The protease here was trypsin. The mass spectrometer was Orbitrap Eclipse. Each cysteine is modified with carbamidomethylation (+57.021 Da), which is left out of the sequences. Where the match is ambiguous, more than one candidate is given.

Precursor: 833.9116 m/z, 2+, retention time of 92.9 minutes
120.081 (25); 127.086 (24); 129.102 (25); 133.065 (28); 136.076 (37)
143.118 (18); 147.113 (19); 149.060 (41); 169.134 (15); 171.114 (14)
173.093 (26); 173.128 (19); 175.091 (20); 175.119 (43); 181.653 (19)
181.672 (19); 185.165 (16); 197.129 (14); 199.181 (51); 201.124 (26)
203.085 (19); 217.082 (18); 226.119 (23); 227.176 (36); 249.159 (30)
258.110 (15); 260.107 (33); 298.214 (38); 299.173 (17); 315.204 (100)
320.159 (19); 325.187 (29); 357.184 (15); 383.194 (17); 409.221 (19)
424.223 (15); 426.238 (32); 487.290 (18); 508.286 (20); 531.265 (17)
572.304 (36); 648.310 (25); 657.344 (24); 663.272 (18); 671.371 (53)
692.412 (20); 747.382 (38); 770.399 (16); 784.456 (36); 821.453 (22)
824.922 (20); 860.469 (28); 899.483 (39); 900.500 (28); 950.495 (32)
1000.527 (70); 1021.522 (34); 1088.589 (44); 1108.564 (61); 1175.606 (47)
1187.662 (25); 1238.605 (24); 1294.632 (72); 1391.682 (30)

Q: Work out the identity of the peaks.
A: 175.119 [y1 +R]; 409.221 [y3 +AY]; 508.286 [y4 +V]; 692.412 [y6 +AI]; 821.453 [y7 +E]; 950.495 [y8 +E]; 1021.522 [y9 +A]; 1108.564 [y10 +S]; 1294.632 [y12 +GE]; 203.085 [b2 +AM]; 260.107 [b3 +G]; 175.091 [a2]; 136.076 [imm. Y]

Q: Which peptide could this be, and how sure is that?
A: AMGLGESAEEAIVAYR
Confidence in the match: 99%
Likely also present: LIAVQENDSDESSLTDLVEQPAK (3+, m/z 834.41): 147.113 [y1]; 227.176 [b2]; 298.214 [b3]; 315.204 [y3]; 572.304 [y5]; 671.371 [y6]; 784.456 [y7]; 899.483 [y8]; 1000.527 [y9]